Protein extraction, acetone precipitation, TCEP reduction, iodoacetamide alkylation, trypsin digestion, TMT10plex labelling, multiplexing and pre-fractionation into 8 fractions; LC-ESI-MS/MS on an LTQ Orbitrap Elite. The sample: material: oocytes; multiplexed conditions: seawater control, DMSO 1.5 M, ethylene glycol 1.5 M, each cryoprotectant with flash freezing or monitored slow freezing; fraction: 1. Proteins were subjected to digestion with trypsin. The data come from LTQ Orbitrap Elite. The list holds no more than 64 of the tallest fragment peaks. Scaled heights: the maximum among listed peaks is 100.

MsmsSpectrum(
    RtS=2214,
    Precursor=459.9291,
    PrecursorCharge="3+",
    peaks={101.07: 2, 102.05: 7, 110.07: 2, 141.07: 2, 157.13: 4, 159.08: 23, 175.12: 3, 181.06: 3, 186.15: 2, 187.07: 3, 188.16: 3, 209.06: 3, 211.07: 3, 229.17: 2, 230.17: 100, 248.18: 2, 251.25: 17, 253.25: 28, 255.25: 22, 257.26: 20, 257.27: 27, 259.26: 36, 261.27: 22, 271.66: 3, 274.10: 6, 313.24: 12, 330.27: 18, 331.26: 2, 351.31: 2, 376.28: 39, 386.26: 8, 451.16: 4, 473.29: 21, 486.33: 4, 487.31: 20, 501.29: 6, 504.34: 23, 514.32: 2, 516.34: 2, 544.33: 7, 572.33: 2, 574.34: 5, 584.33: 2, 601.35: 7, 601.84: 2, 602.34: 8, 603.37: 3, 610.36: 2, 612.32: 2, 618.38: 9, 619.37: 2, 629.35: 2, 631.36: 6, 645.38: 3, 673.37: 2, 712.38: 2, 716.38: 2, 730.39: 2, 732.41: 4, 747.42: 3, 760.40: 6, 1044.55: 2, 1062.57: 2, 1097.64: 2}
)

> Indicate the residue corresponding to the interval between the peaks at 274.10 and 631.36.
The interval measures 357.26 and matches lysine (K) with a TMT 6/10/11-plex tag, residue mass 357.26.

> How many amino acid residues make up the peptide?
Residue count: 8.

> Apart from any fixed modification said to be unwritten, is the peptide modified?
The answer is yes: a TMT 6/10/11-plex tag on K4 and a TMT 6/10/11-plex tag on K8.

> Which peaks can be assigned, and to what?
230.17 -> cleaved tag, 376.28 -> y1, 159.08 -> b2, 504.34 -> y2, 487.31 -> y2-NH3, 618.38 -> y3, 602.34 -> int. DK(tmt)E, 102.05 -> E immonium, 544.33 -> y5-NH3^2, 601.35 -> y3-NH3, 760.40 -> b5, 631.36 -> b4, 274.10 -> b3, 486.33 -> y2-H2O, 732.41 -> a5, 747.42 -> y4, 716.38 -> int. DK(tmt)EN, 673.37 -> int. ADK(tmt)E, 730.39 -> y4-NH3, 584.33 -> int. DK(tmt)E-H2O, 141.07 -> b2-H2O, 101.07 -> Q immonium, 610.36 -> y6^2, 601.84 -> y6-NH3^2

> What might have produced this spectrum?
1. SADK(tmt)ENQK(tmt) | 99%

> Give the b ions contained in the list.
b2, b3, b4 and b5.

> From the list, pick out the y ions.
y1, y2, y3, y4 and y6.

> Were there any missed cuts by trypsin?
1, located after K4.